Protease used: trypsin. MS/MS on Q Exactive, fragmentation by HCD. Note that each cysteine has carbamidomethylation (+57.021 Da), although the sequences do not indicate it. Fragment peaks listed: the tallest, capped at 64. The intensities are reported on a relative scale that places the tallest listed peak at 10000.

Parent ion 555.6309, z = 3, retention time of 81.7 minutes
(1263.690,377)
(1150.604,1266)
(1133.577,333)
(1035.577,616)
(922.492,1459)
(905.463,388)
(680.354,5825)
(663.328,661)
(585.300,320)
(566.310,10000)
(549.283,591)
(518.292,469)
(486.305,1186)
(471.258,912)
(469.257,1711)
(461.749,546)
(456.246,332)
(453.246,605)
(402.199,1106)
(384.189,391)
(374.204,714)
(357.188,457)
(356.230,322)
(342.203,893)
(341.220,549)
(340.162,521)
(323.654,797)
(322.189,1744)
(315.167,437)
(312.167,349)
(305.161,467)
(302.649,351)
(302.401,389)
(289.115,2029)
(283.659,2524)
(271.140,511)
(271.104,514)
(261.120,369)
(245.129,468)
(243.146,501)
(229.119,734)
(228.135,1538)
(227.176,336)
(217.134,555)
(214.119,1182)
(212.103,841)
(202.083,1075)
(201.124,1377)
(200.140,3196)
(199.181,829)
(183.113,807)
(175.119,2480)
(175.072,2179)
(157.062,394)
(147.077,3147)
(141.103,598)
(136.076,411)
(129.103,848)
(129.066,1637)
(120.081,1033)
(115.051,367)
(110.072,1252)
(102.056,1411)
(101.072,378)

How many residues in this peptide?
13 residues long.

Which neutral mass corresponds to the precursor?
1663.871 Da, obtained as 3 × (m/z − 1.00728).

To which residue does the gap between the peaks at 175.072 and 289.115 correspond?
The observed gap, 114.043, agrees with the residue mass of asparagine (N), 114.043.

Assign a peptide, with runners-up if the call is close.
SSNLLDLK[+114.0429]NPFFR (very strong)

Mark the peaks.
566.31 y4, 680.35 y5, 200.14 int(NL-CO), 147.08 a2, 283.66 y4^2, 175.12 y1, 175.07 b2, 289.12 b3, 322.19 y2, 469.26 y3, 228.14 int(NL), 922.49 y6, 201.12 int(LD-CO), 1150.60 y8, 402.20 b4, 202.08 int(SN), 120.08 imm(F), 471.26 int(DLK[+114.0429]), 342.20 int(LLD), 212.10 int(NP), 199.18 int(LL-CO), 229.12 int(LD), 374.20 a4, 663.33 y5-NH3, 1035.58 y7, 549.28 y4-NH3, 217.13 int(PF-CO), 341.22 int(NLL), 461.75 y6^2, 271.10 b3-H2O, 518.29 y7^2, 245.13 int(PF), 305.16 y2-NH3, 357.19 int(K[+114.0429]N), 315.17 int(SNL), 157.06 b2-H2O, 384.19 b4-H2O, 905.46 y6-NH3, 1263.69 y9, 261.12 a3, 227.18 int(LL), 1133.58 y8-NH3, 456.25 int(NLLD), 356.23 int(LK[+114.0429]), 585.30 int(DLK[+114.0429]N)

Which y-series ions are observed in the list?
y1, y2, y3, y4, y5, y6, y7, y8 and y9.

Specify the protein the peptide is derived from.
Histone-arginine methyltransferase CARM1 (CARM1, Q86X55), residues 463 to 475.

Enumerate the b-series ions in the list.
b2, b3 and b4.